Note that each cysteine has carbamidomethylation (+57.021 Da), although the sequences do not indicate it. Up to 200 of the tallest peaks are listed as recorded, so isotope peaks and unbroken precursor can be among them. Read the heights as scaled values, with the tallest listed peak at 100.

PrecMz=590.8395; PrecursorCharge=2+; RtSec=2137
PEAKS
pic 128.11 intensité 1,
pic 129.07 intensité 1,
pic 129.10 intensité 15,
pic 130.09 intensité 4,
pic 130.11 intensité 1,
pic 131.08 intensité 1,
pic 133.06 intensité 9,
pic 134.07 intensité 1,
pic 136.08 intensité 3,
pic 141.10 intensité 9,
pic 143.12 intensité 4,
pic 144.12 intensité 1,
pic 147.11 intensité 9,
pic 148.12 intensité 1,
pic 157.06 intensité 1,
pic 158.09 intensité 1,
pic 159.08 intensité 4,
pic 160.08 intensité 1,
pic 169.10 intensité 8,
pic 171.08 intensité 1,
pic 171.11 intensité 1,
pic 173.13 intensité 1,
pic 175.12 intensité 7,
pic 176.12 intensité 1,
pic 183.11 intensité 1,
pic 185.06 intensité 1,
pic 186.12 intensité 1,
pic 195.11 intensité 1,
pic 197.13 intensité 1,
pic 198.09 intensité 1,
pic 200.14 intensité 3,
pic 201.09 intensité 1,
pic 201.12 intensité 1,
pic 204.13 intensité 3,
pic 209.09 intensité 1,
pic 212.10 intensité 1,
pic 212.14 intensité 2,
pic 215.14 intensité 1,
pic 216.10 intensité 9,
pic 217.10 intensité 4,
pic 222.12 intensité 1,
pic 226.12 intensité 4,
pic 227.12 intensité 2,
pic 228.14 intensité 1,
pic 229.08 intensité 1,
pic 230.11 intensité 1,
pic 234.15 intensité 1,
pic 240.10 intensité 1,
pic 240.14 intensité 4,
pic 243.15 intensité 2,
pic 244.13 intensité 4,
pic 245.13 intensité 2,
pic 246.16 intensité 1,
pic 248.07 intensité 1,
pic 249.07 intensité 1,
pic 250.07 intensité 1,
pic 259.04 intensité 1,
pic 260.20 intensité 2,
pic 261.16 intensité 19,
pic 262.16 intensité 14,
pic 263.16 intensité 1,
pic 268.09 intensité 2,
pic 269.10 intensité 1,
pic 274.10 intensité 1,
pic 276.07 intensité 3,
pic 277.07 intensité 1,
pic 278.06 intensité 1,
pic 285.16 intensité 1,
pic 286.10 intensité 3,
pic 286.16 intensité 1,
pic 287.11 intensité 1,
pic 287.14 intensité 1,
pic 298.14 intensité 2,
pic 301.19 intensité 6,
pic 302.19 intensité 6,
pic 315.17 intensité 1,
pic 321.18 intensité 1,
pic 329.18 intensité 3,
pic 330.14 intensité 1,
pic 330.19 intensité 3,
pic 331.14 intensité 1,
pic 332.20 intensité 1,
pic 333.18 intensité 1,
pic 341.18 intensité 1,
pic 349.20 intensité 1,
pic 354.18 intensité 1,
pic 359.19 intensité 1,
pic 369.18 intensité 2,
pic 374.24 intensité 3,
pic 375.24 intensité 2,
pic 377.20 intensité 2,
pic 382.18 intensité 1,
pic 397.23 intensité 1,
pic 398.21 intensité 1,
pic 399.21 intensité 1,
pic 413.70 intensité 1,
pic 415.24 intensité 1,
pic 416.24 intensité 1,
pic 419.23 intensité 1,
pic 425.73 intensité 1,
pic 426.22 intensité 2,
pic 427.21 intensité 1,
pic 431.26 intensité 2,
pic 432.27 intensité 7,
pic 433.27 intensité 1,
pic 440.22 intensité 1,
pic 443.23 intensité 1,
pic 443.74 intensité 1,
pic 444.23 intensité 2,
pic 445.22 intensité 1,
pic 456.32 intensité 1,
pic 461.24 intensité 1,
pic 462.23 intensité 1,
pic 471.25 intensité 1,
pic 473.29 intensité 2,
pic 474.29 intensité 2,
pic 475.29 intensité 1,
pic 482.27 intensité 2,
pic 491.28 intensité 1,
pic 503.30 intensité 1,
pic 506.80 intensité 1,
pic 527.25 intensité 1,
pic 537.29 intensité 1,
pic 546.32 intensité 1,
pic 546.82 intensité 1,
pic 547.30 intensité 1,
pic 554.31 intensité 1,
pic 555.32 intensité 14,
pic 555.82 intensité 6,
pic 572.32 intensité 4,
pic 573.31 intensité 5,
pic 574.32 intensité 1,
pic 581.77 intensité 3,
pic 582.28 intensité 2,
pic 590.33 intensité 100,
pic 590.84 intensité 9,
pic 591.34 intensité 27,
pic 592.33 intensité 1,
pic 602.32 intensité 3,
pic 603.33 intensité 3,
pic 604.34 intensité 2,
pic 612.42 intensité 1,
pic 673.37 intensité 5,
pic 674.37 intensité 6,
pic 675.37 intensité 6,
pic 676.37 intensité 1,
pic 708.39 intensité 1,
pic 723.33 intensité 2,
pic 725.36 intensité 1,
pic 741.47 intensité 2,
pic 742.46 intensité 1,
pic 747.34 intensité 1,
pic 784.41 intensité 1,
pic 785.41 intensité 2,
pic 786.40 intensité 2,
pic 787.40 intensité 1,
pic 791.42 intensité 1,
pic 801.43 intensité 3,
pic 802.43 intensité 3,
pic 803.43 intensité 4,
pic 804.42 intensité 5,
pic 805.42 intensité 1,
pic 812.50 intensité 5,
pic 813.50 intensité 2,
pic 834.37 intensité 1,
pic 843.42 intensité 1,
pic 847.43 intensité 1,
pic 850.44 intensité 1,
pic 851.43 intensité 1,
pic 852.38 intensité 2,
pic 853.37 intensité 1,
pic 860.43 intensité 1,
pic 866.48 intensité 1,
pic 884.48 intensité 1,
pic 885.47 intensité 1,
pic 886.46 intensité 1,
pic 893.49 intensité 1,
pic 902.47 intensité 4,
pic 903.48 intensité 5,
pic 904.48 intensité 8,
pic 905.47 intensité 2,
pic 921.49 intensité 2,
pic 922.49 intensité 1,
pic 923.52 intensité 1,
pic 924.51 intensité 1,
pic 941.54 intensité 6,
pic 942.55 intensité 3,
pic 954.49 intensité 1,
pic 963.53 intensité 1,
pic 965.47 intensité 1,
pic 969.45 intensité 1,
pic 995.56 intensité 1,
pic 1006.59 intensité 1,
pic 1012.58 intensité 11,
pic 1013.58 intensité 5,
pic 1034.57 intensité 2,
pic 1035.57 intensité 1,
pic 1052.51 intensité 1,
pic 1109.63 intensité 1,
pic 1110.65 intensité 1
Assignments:
* 147.11 = y1
* 260.20 = y2
* 456.32 = y4
* 612.42 = y5
* 741.47 = y6
* 812.50 = y7
* 941.54 = y8
* 1012.58 = y9
* 506.80 = y9 2+
* 1109.63 = y10
* 555.32 = y10 2+
* 169.10 = b2
* 240.14 = b3
* 369.18 = b4
* 440.22 = b5
* 725.36 = b7
* 921.49 = b9
* 461.24 = b9 2+
* 1034.57 = b10
* 129.10 = y1-H2O
* 130.09 = y1-NH3
* 924.51 = y8-NH3
* 995.56 = y9-NH3
* 546.32 = y10-H2O 2+
* 222.12 = b3-H2O
* 903.48 = b9-H2O
* 141.10 = a2
* 212.14 = a3
* 341.18 = a4
* 893.49 = a9
* 590.84 = precursor 2+
* 298.14 = int(PAE)
* 482.27 = int(ERPV)
* 130.11 = y1-H2O isotope
* 148.12 = y1 isotope
* 546.82 = y10-H2O 2+ isotope
* 555.82 = y10 2+ isotope
* 742.46 = y6 isotope
* 813.50 = y7 isotope
* 922.49 = b9 isotope
* 942.55 = y8 isotope
* 1013.58 = y9 isotope
* 1035.57 = b10 isotope
Proposed peptide: APAEAERPVLK
Match probability: 0.99
PTMs: none
Formula: C52H89N15O16
Monoisotopic mass: 1179.6612 Da
Precursor error: +2.8 ppm
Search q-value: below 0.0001
Stretches of unproven order: P8-V9

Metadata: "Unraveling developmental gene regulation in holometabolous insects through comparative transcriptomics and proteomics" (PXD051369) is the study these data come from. The sample is from Bombyx mori. Digest: trypsin. Mass spectrometer: Orbitrap Exploris 480. Fragmentation method: HCD.